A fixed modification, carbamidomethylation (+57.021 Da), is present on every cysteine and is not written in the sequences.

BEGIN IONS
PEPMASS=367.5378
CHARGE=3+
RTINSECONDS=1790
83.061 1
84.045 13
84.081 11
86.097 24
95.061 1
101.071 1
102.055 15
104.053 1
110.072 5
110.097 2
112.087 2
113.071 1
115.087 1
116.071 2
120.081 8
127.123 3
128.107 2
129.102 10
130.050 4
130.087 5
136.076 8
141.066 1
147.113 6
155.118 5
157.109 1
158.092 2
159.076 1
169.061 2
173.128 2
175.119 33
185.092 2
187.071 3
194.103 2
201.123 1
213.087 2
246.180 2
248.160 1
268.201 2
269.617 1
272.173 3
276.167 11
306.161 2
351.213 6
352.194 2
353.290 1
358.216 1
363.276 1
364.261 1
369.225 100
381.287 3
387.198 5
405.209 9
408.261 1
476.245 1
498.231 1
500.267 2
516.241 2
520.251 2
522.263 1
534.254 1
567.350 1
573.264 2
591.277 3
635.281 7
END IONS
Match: (+26.02)-KLLEGEETR
Match probability: 0.85
Not ruled out: -
Modifications: an acetaldehyde adduct on the N-terminus
Theoretical neutral mass: 1099.5873 Da
Error: +3.8 ppm
Matched intensity: 43%
Bonds covered: 8 of 8
Explained peaks:
* 84.045 = imm(E-H2O)
* 84.081 = imm(K-NH3)
* 86.097 = imm(L/I)
* 102.055 = imm(E)
* 112.087 = imm(R-NH3)
* 127.123 = a1
* 155.118 = b1
* 157.109 = y1-H2O
* 158.092 = y1-NH3
* 175.119 = y1
* 194.103 = y3-H2O++
* 268.201 = b2
* 276.167 = y2
* 353.290 = a3
* 363.276 = b3-H2O
* 364.261 = b3-NH3
* 381.287 = b3
* 387.198 = y3-H2O
* 405.209 = y3
* 516.241 = y4-H2O
* 534.254 = y4
* 567.350 = b5
* 573.264 = y5-H2O
* 591.277 = y5

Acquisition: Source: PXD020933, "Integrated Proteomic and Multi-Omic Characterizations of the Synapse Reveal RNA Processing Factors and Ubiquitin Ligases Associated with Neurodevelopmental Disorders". Species in the dataset: Homo sapiens and Mus musculus. Sample details: strain: hiPSC-derived induced neurons; material: induced neurons; time: 3 weeks; extract: postsynaptic density fraction. Proteins were subjected to digestion with trypsin. The mass spectrometer used was Q Exactive, with HCD as the fragmentation method.